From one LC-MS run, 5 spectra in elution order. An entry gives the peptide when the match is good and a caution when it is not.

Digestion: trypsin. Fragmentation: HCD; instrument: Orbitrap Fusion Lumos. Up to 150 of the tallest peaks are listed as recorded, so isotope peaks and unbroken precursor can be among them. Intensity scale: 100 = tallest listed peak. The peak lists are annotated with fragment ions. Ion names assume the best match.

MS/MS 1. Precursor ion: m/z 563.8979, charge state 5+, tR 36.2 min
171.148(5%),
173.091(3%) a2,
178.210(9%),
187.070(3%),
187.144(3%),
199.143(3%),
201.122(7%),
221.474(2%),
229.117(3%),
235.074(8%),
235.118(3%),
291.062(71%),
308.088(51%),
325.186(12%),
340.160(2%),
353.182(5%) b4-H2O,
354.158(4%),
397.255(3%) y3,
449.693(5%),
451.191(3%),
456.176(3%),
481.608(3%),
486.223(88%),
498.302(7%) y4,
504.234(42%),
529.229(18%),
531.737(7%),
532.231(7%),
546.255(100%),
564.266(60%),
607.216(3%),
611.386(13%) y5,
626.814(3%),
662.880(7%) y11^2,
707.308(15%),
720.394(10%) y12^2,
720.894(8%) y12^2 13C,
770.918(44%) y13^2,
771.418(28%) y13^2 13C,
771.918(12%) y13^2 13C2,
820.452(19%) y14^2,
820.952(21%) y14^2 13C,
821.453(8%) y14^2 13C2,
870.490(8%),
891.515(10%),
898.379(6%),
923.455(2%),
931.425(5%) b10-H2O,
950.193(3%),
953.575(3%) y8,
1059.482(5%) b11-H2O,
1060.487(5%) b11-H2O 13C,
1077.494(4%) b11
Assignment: EAGLPHTDAGQVVTDNEKQTLLTHLK 0.90
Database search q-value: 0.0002; Neutral mass: 2814.453 Da

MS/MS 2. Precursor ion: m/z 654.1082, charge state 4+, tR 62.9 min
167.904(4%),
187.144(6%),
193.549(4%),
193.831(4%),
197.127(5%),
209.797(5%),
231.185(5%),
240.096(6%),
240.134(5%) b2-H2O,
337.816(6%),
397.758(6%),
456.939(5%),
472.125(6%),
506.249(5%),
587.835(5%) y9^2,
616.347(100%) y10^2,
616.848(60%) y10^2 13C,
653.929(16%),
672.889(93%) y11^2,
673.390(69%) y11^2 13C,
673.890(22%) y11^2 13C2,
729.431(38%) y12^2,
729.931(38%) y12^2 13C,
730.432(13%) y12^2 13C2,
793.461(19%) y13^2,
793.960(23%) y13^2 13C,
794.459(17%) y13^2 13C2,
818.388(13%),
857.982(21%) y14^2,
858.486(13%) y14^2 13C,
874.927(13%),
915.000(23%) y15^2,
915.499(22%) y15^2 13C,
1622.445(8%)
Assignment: EKSAQQLNEQLLGLLRDQFNLR 0.90
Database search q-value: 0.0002; Neutral mass: 2612.404 Da

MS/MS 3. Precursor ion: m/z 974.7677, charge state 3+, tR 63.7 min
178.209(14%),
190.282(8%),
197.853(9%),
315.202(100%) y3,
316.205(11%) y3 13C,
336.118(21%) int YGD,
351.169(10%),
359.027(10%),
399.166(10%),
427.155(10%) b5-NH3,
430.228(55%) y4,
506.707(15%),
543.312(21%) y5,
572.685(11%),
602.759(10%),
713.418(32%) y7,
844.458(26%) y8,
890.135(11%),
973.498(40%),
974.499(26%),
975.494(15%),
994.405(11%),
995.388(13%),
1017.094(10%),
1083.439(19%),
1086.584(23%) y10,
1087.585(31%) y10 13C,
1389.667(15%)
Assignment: QGSGNFGYNAATGEYGDM(+15.99)IEMGILDPAK 0.60
Neutral mass: 2921.281 Da

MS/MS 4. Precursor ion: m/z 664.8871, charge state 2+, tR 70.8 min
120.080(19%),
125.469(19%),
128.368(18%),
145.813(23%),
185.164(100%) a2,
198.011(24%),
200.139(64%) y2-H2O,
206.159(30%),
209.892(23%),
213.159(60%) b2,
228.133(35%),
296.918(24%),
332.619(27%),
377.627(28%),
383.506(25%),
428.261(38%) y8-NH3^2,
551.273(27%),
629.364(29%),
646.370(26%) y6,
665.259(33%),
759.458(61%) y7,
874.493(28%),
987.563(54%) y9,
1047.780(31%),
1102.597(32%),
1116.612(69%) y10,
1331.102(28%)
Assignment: VLEDLIDVLTAK 0.90
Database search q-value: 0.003; Neutral mass: 1327.760 Da

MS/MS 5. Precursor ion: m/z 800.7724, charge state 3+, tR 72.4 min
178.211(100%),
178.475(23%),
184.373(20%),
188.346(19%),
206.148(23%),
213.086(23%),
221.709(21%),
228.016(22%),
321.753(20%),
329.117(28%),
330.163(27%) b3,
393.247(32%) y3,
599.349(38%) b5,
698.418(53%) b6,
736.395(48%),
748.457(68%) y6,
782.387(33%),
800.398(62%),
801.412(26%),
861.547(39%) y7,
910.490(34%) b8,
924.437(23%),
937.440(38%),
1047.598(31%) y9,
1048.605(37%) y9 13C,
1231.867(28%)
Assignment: SELIRVPDIGSGEGEIIELFVK 0.90
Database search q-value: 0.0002; Neutral mass: 2399.295 Da